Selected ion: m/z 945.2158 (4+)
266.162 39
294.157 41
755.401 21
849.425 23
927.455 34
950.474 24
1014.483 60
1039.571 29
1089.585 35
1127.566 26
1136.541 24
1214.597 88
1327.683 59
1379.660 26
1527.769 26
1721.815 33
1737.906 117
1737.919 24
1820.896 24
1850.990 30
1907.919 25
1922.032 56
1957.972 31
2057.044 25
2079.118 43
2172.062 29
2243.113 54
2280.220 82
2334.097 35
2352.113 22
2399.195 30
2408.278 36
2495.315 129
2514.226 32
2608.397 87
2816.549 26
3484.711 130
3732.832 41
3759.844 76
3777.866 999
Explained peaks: y6 at 755.401; y8 at 927.455; y9 at 1014.483; y10 at 1127.566; y11 at 1214.597; y12 at 1327.683; y18 at 1957.972; y19 at 2057.044; y20 at 2172.062; y21 at 2243.113; y23 at 2399.195; y24 at 2514.226; y34 at 3484.711; b2 at 294.157; b8 at 849.425; b9 at 950.474; b11 at 1136.541; b13 at 1379.660; b17 at 1721.815; b18 at 1820.896; b19 at 1907.919; b23 at 2352.113; b23-H2O at 2334.097; a2 at 266.162; precursor at 3777.866
Matches:
  [Carbamidomethyl]-HVGDLGNVTADKDGVADVSIEDSVISLSGDHC[Carbamidomethyl]IIGR (low)
  H[Carbamidomethyl]VGDLGNVTADKDGVADVSIEDSVISLSGDHC[Carbamidomethyl]IIGR (very low)
Too few site-determining ions to place the modification firmly.
Measured neutral mass: 3776.834 Da

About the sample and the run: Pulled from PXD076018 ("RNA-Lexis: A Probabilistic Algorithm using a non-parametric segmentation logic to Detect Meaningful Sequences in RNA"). The sample material stems from Homo sapiens. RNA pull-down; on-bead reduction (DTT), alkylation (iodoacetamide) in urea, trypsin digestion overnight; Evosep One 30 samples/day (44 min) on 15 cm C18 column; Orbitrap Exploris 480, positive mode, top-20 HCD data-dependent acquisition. Peptides were produced with trypsin as the protease. The experiment used Orbitrap Exploris 480 as its mass spectrometer. The peak lists were processed by MaxQuant, which moves fragments of known charge to their 1+ m/z.